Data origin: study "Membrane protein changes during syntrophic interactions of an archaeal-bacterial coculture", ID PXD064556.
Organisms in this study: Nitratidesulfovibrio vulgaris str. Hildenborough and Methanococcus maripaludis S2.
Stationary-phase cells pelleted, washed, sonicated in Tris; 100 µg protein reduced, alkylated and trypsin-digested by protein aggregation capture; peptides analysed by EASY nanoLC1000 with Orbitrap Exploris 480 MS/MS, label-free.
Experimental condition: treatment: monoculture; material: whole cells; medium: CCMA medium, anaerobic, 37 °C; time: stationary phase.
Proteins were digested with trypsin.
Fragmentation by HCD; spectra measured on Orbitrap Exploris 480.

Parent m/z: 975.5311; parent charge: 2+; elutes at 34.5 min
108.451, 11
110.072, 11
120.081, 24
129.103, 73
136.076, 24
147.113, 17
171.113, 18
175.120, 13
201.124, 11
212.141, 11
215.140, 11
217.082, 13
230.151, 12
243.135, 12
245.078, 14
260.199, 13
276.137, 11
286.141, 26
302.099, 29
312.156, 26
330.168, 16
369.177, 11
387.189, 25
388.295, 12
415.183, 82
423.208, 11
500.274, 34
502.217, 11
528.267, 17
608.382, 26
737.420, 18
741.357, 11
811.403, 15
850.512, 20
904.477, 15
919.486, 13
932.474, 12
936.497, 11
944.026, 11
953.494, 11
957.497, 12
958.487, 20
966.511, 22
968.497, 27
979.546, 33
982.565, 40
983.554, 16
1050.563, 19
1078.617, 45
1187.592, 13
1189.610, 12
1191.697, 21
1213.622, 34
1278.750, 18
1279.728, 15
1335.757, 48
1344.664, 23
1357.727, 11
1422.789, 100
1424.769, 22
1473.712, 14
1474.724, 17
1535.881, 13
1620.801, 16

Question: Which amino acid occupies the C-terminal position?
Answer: Lysine (K)

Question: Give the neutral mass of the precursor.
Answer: In daltons, 1949.048, from (m/z − 1.00728) × 2.

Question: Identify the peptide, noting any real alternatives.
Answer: IGDEISGSIVELEGYKLK 0.99

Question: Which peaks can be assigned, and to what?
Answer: 129.103 -> y1-H2O | 136.076 -> immonium Y | 147.113 -> y1 | 171.113 -> b2 | 201.124 -> internal IS | 215.140 -> internal EI-CO | 243.135 -> internal EI | 245.078 -> internal DE | 260.199 -> y2 | 286.141 -> b3 | 302.099 -> internal GDE | 387.189 -> a4 | 388.295 -> y3 | 415.183 -> b4 | 500.274 -> a5 | 528.267 -> b5 | 608.382 -> y5 | 737.420 -> y6 | 850.512 -> y7 | 953.494 -> b10-H2O | 966.511 -> p-H2O^2+ | 979.546 -> y8 | 1078.617 -> y9 | 1191.697 -> y10 | 1213.622 -> b12 | 1278.750 -> y11 | 1335.757 -> y12 | 1422.789 -> y13 | 1535.881 -> y14
Probable co-eluting peptide: ESIFEMYNEEYVIRK (2+, m/z 975.47): 217.082 -> b2 | 330.168 -> b3 | 1050.563 -> y8 | 1344.664 -> y10 | 1473.712 -> y11